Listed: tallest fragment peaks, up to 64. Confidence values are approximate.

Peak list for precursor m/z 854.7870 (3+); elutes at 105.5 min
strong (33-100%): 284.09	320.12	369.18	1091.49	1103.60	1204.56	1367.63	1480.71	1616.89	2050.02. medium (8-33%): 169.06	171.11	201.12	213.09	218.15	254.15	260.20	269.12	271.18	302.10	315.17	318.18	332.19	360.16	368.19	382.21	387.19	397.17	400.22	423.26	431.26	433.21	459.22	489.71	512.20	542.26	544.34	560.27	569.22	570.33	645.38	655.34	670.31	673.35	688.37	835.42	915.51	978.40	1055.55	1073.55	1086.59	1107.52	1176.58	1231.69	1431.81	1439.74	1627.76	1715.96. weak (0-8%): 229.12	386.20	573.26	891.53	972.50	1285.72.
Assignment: EGDIDGFLVGGASLKPDFVTIVNAK
Certainty: 99%
PTMs: none
Intensity explained: 42%
Cleavages seen: 12 of 24
Protein match: Triosephosphate isomerase (g.35302, A0A1B6FCS1)
Position in protein: 222-246
Neutral mass: 2561.339 Da
Residues the ladder does not order: E1-D3, I4-L8, G10-A12, S13-L14, P16-D17, F18-V19, A24-K25
Ions assigned: {"169.06": "b2-H2O", "201.12": "y2-NH3", "218.15": "y2", "284.09": "b3-H2O", "302.10": "b3", "315.17": "y3-NH3", "318.18": "GFL internal", "320.12": "DGF internal", "332.19": "y3", "360.16": "PDF internal", "397.17": "b4-H2O", "431.26": "y4", "433.21": "IDGF internal", "459.22": "PDFV internal", "512.20": "b5-H2O", "544.34": "y5", "560.27": "PDFVT internal", "569.22": "b6-H2O", "645.38": "y6", "673.35": "PDFVTI internal", "891.53": "y8", "1086.59": "y10-NH3", "1103.60": "y10", "1231.69": "y11", "1431.81": "y13", "1616.89": "y16", "1715.96": "y17"}

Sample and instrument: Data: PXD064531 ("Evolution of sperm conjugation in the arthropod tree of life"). Proteolytic enzyme: trypsin. Note that the instrument was Orbitrap Fusion Lumos.